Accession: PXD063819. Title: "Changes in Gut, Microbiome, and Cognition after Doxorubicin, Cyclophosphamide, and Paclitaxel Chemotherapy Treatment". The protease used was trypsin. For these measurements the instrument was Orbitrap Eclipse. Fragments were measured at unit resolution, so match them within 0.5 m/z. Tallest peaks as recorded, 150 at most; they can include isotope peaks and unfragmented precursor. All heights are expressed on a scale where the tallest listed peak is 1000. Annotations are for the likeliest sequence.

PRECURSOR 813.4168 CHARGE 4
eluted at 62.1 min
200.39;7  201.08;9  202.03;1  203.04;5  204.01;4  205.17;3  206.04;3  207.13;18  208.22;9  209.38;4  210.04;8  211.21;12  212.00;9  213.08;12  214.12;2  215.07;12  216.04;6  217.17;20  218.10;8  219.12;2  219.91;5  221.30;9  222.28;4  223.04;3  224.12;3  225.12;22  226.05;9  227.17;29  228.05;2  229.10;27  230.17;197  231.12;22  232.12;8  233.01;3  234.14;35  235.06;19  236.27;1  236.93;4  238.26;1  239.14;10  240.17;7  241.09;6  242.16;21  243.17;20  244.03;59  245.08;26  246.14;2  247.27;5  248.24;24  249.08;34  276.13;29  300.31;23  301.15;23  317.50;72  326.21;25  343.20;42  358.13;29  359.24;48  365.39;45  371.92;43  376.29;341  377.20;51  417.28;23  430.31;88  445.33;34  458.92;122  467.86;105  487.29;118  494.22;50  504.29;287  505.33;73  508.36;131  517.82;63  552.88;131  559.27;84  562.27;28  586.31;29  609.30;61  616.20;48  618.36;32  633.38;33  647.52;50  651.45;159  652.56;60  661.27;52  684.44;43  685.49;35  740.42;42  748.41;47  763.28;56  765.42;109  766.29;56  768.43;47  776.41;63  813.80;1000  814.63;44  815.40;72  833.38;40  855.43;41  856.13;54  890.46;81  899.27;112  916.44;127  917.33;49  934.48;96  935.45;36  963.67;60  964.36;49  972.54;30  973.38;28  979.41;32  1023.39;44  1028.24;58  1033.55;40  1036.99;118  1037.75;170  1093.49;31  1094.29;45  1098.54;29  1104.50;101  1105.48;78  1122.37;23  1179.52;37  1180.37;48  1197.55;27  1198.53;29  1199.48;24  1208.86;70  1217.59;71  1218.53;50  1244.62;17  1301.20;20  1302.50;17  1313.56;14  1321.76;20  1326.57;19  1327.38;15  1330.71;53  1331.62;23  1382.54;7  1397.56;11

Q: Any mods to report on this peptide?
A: Yes, it has a TMT 6/10/11-plex tag on the N-terminus, carbamidomethylation on C5 and a TMT 6/10/11-plex tag on K26.

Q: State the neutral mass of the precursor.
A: Mass (neutral) 3249.638 Da, computed as (m/z − 1.00728) × 4.

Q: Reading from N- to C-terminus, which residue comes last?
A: Lysine, symbol K.

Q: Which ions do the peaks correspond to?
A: 326.21 y3^2+, 359.24 b1, 376.29 y1, 377.20 y1 isotope, 430.31 b2, 467.86 b7^2+, 487.29 y2-17, 504.29 y2, 505.33 y2 isotope, 552.88 b9^2+, 559.27 b3, 633.38 y3-18, 651.45 y3, 652.56 y3 isotope, 765.42 y4, 766.29 y4 isotope, 776.41 b5, 833.38 b6, 855.43 b14^2+, 899.27 b15^2+, 934.48 b7, 935.45 b7 isotope, 963.67 b16-18^2+, 972.54 b16^2+, 1028.24 b17-18^2+, 1033.55 b8, 1036.99 b17^2+, 1093.49 b18^2+, 1104.50 b9, 1105.48 b9 isotope, 1179.52 b20^2+, 1217.59 b10, 1218.53 b10 isotope, 1330.71 b11, 1331.62 b11 isotope

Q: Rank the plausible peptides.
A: (tmt)-EAEGC(cam)GTVALLLEHSFELGDGANFQK(tmt), probability 99%

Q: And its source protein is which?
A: ER membrane protein complex subunit 10 (Emc10, Q3TAS6), residues 45 to 70.